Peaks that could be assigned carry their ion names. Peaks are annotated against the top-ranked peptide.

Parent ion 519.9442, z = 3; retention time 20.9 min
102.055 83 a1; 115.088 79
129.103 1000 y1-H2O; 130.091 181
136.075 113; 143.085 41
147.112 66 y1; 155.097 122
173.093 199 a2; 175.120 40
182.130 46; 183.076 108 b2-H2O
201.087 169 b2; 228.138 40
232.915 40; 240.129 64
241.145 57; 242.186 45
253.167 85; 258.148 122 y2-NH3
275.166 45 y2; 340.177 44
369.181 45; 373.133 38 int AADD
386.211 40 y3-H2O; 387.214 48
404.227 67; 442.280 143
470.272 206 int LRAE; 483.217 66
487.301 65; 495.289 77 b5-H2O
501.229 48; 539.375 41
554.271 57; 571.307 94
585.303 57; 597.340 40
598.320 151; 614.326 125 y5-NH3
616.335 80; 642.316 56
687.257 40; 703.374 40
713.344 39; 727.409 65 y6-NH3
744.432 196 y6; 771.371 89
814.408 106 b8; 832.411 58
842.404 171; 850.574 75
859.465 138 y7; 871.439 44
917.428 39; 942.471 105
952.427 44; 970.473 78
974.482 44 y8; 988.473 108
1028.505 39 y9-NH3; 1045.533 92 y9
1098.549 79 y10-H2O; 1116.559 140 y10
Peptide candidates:
* EAIKAADDLRAEQK: 99%
Mods: none | Theoretical neutral mass: 1556.8158 Da | Precursor mass error: -3.2 ppm | Intensity explained: 52% | Bond coverage: 8 of 13 | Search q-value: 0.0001 | Protein: Serine--tRNA ligase (serS, Q8NLP6) | Residues the ladder does not order: E1-A2, I3-K4, L9-E12

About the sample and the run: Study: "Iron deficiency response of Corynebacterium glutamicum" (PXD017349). Source species: Corynebacterium glutamicum ATCC 13032. Recorded for this sample: strain: ATCC 13032; genotype: wild type; material: cells; medium: glucose minimal medium; time: late exponential phase; treatment: regular iron; dose: 36 µM iron. For digestion, trypsin was used. Mass spectrometer: TripleTOF 6600.